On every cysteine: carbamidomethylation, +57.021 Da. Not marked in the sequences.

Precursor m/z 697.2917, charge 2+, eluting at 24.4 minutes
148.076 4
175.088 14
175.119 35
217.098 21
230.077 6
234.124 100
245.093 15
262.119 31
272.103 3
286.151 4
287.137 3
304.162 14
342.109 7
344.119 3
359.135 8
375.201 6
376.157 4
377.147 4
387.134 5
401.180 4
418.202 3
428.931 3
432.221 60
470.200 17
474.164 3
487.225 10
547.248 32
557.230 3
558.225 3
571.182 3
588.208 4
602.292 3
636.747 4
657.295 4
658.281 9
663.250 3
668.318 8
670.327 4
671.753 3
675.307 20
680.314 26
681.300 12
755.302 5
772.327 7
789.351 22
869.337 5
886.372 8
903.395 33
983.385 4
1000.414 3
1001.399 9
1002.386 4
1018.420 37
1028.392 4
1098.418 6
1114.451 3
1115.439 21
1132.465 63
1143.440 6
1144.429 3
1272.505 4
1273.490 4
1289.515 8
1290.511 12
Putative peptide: NFNDNNQDGAER (near certain, 99%)
Error: +2.4 ppm
Matched intensity: 72%
Bonds covered: 10 of 11
Species: Bombyx mori
Measured neutral mass: 1392.569 Da
Fragment matches:
148.076 4 none
175.088 14 none
175.119 35 y1
217.098 21 none
230.077 6 int. ND
234.124 100 a2
245.093 15 b2-NH3
262.119 31 b2
272.103 3 none
286.151 4 y2-H2O
287.137 3 y2-NH3
304.162 14 y2
342.109 7 none
344.119 3 int. NDN
359.135 8 b3-NH3
375.201 6 y3
376.157 4 none
377.147 4 int. FND
387.134 5 none
401.180 4 none
418.202 3 none
428.931 3 none
432.221 60 y4
470.200 17 none
474.164 3 b4-NH3
487.225 10 none
547.248 32 y5
557.230 3 none
558.225 3 y10-NH3++
571.182 3 none
588.208 4 b5-NH3
602.292 3 none
636.747 4 none
657.295 4 y6-H2O
658.281 9 y6-NH3
663.250 3 none
668.318 8 none
670.327 4 none
671.753 3 none
675.307 20 y6
680.314 26 none
681.300 12 none
755.302 5 none
772.327 7 y7-NH3
789.351 22 y7
869.337 5 none
886.372 8 y8-NH3
903.395 33 y8
983.385 4 none
1000.414 3 y9-H2O
1001.399 9 y9-NH3
1002.386 4 none
1018.420 37 y9
1028.392 4 none
1098.418 6 none
1114.451 3 y10-H2O
1115.439 21 y10-NH3
1132.465 63 y10
1143.440 6 none
1144.429 3 none
1272.505 4 none
1273.490 4 none
1289.515 8 none
1290.511 12 none

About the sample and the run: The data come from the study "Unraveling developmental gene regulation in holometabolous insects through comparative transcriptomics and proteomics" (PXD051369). The sample was taken from Bombyx mori. Experimental condition: material: whole animal; time: pupa, day 3 post-pupation; stage: pupa. Enzyme used for proteolysis: trypsin. The peptide ions were fragmented by HCD; the mass spectrometer was Orbitrap Exploris 480.